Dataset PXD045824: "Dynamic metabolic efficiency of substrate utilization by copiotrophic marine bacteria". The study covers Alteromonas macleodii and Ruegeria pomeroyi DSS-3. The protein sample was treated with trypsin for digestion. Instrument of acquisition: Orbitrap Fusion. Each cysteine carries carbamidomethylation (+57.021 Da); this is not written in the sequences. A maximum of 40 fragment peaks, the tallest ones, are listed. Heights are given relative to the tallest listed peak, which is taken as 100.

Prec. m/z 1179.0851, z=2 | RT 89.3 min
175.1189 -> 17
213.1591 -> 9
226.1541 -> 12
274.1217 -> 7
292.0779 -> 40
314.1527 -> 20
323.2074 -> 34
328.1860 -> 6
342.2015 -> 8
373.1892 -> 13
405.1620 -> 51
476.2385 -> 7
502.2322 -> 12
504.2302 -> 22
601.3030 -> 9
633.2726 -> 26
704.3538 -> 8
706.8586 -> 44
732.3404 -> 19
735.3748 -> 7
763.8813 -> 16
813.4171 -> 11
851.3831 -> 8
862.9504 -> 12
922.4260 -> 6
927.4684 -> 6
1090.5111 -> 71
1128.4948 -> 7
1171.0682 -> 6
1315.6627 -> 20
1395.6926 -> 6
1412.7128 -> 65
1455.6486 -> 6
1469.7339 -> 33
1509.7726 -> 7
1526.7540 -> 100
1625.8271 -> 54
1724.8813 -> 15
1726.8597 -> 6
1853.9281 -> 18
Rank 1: MCLVEVVGGPPKPAASCAMQVR
Probability: 0.99
Could also be: none
Theoretical neutral mass: 2356.1524 Da; From protein: NADH-quinone oxidoreductase (nuoG, Q5LPS5); Protein positions: 50-71; Organism: Ruegeria pomeroyi; Order taken from the database: M1-C2, P11-K12, P13-A14, S16-V21
Annotated peaks: 1526.7540: y15 | 1090.5111: y10 | 1412.7128: y13 | 1625.8271: y16 | 405.1620: b3 | 706.8586: y13^2 | 292.0779: b2 | 323.2074: internal PPK | 1469.7339: y14 | 633.2726: b5 | 504.2302: b4 | 1315.6627: y12 | 732.3404: b6 | 1853.9281: y18 | 175.1189: y1 | 763.8813: y15^2 | 1724.8813: y17 | 373.1892: internal CLV | 226.1541: internal PK | 502.2322: internal CLVE | 862.9504: y17^2 | 813.4171: y16^2 | 213.1591: internal LV | 851.3831: y7 | 342.2015: internal LVE | 735.3748: y14^2 | 274.1217: internal CL | 476.2385: a4 | 922.4260: y8 | 328.1860: internal VEV | 1395.6926: y13-17 | 927.4684: y18^2